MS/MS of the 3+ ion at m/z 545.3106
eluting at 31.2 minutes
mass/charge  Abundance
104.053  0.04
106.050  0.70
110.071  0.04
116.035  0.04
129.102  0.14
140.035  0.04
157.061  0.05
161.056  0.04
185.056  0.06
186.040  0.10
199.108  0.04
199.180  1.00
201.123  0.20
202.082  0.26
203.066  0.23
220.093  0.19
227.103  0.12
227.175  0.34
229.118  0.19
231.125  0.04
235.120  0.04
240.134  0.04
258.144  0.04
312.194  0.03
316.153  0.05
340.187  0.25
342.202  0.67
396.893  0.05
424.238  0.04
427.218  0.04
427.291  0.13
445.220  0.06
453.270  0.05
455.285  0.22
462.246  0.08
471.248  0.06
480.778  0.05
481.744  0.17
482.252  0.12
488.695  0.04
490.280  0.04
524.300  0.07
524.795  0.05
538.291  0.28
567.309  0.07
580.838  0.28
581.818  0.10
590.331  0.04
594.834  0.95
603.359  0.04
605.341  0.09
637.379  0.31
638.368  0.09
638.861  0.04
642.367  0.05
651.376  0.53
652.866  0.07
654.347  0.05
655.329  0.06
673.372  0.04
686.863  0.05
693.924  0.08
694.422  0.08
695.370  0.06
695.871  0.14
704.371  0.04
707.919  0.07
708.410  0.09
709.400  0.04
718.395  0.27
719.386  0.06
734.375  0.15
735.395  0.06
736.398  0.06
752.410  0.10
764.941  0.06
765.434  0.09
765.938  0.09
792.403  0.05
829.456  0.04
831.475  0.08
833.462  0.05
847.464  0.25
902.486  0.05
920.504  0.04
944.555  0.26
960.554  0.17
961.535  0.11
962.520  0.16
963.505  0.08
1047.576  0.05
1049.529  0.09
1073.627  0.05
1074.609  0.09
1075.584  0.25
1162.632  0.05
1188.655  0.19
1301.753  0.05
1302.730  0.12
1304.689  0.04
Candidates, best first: {"LLDLIEKHPELINS": 0.99}
Modifications: none; Chemical formula: C74H124N18O23; Precursor error: +0.8 ppm; Matched intensity: 57%; Backbone bonds with an ion: 7 of 13; Protein match: Transcriptional regulator, XRE family (Amuc_1361, B2UKR2); Position in protein: 134-147; Stretches of unproven order: I5-E10
Explained peaks:
106.050 → y1
220.093 → y2
704.371 → y12^2
227.175 → b2
342.202 → b3
455.285 → b4
1188.655 → b10
594.834 → b10^2
1301.753 → b11
651.376 → b11^2
707.919 → b12^2
764.941 → b13^2
202.082 → y2-18
203.066 → y2-17
316.153 → y3-17
654.347 → y6-18
655.329 → y6-17
1049.529 → y9-17
695.370 → y12-18^2
752.410 → y13-17^2
944.555 → b8-18
642.367 → b11-18^2
199.180 → a2
427.291 → a4
199.108 → internal-PE-28
201.123 → internal-LD-28
227.103 → internal-PE
229.118 → internal-LD
235.120 → internal-HP
240.134 → internal-EK-18
258.144 → internal-EK
340.187 → internal-PEL
453.270 → internal-PELI
471.248 → internal-DLIE
567.309 → internal-PELIN
110.071 → imm(H)

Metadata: The sample material stems from Akkermansia muciniphila ATCC BAA-835. Recorded for this sample: strain: MucT (ATCC BAA-835); material: cells; medium: basal medium; treatment: vehicle control; time: 21 h. Protease used: trypsin. These are HCD spectra acquired on Orbitrap Exploris 480.